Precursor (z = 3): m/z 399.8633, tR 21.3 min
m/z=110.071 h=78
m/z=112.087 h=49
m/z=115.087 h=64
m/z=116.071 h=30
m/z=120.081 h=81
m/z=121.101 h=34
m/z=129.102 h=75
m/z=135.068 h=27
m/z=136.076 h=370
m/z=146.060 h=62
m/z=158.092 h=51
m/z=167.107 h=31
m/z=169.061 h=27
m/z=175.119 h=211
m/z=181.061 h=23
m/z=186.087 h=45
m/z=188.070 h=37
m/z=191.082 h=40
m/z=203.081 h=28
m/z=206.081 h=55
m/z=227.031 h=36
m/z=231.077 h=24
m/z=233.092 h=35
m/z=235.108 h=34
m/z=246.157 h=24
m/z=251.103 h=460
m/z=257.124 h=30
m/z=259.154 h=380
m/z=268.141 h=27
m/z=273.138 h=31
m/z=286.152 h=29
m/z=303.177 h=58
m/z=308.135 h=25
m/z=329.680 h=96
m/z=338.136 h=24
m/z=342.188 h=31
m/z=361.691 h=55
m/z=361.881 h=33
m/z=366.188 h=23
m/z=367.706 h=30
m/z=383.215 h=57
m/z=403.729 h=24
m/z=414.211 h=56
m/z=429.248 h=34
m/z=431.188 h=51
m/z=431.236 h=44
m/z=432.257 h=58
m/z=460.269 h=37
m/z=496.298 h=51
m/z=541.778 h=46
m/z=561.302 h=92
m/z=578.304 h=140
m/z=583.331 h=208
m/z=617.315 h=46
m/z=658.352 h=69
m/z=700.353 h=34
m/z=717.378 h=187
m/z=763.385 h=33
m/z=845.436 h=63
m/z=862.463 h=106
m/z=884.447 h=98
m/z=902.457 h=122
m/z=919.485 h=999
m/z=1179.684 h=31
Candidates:
  DYGQRFQQR (firm)
Chemical formula: C51H76N18O16
Share of listed intensity explained: 57%
Bonds covered: 8 of 8
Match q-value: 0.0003
Taxon: Homo sapiens
Measured neutral mass: 1196.568 Da
Residues whose order the peaks leave open: none
What each peak is:
  112.087 R-NH3 immonium
  120.081 F immonium
  136.076 Y immonium
  158.092 y_1-NH3
  175.119 y_1
  186.087 internal-GQ
  251.103 a_2
  257.124 internal-QQ
  286.152 y_2-NH3
  303.177 y_2
  342.188 internal-GQR
  367.706 y_5^2
  414.211 y_3-NH3
  431.236 y_3
  541.778 y_8^2
  578.304 y_4
  717.378 y_5-NH3
  845.436 y_6-NH3
  862.463 y_6
  902.457 y_7-NH3
  919.485 y_7

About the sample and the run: Derived from Homo sapiens. Proteogenomic study of the MHC class I immunopeptidome of primary non-small cell lung cancer tumors, using sample-specific RNA-seq databases to identify MHC I-associated peptides and classify them as mutated or unmutated tumor antigens. All runs are tumor samples from individual patients, some injected twice, with no treatment or control groups. The sample: material: lung tumor tissue; clinical group: non-small cell lung carcinoma; extract: MHC class I immunoprecipitation (W6/32), eluted peptides. Protease treatment was omitted before the peptides were measured. These spectra were measured on orbitrap.